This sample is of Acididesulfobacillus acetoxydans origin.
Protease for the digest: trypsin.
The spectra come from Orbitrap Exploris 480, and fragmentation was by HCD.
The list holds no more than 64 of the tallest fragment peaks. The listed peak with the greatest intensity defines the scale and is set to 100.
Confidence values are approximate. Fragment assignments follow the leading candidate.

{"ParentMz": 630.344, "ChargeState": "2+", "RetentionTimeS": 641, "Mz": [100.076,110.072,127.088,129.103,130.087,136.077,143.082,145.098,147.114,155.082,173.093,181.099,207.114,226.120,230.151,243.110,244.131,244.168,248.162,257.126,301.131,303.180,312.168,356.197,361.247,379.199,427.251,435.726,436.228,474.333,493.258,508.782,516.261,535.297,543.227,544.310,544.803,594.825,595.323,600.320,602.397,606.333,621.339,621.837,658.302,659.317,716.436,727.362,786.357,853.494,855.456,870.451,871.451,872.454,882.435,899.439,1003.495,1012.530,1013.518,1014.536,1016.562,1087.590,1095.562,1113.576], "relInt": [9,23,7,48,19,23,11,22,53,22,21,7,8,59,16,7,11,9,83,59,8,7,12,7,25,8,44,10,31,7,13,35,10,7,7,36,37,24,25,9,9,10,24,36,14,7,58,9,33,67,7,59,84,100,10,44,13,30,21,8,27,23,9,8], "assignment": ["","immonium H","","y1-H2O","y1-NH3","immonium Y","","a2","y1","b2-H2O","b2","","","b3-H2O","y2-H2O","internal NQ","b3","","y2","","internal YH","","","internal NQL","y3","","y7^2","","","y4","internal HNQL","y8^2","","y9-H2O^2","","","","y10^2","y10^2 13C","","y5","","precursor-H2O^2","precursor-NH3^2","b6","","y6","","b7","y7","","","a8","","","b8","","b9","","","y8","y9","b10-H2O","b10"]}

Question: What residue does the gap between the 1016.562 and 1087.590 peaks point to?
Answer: That is a gap of 71.028, so it matches alanine (A) (residue mass 71.037).

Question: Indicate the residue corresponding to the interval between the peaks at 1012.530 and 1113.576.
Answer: A gap of 101.046 fits threonine (T), residue mass 101.048.

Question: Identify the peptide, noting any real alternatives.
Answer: {"ATAYHNQLLTK": 0.99}

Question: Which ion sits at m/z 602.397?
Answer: The annotation at m/z 602.397 is y5, which stands for the last 5 residues (QLLTK), charge 1+.